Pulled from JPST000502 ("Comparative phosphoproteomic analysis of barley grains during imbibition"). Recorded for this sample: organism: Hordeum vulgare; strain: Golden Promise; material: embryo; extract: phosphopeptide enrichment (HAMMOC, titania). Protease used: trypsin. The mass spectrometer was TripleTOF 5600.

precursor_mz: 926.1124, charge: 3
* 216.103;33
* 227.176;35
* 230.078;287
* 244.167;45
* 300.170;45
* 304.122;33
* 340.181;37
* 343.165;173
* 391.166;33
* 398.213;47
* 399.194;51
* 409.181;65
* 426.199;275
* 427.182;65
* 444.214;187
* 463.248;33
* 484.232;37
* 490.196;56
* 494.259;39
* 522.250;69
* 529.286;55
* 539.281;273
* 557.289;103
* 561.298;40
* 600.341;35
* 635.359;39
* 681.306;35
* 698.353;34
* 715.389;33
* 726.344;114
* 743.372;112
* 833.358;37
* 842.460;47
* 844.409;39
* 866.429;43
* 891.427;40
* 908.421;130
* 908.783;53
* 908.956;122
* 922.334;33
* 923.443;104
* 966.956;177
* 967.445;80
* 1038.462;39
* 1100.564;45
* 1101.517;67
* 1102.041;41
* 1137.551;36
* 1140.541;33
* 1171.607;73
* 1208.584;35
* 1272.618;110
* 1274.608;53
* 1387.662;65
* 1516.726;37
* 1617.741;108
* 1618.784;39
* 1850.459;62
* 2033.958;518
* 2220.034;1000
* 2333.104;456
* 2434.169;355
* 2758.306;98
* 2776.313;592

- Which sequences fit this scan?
  DNLTLWTSDITEDTAEEEIREAPK
Chance of being right: 99%

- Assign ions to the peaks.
  230.078: b(2); 244.167: y(2); 300.170: internal LW; 343.165: b(3); 426.199: b(4)-H2O; 427.182: b(4)-NH3; 444.214: b(4); 490.196: internal WTSD; 539.281: b(5)-H2O; 557.289: b(5); 600.341: y(5); 726.344: b(6)-NH3; 743.372: b(6); 842.460: y(7); 844.409: b(7); 923.443: y(16)²⁺; 966.956: y(17)²⁺; 1100.564: y(9); 1101.517: y(19)-H2O²⁺; 1171.607: y(10); 1208.584: y(21)-H2O²⁺; 1272.618: y(11); 1387.662: y(12); 1516.726: y(13); 1617.741: y(14); 2033.958: y(18); 2220.034: y(19); 2333.104: b(20); 2434.169: y(21); 2776.313: p

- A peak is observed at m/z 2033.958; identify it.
  The m/z 2033.958 peak is y(18), meaning the last 18 residues (TSDITEDTAEEEIREAPK), charge 1+.

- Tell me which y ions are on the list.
  y2, y5, y7, y9, y10, y11, y12, y13, y14, y16, y17, y18, y19 and y21.

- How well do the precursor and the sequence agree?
  Expected m/z 926.1102; deviation +2.4 ppm.

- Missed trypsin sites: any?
  1, on the C-terminal side of R20.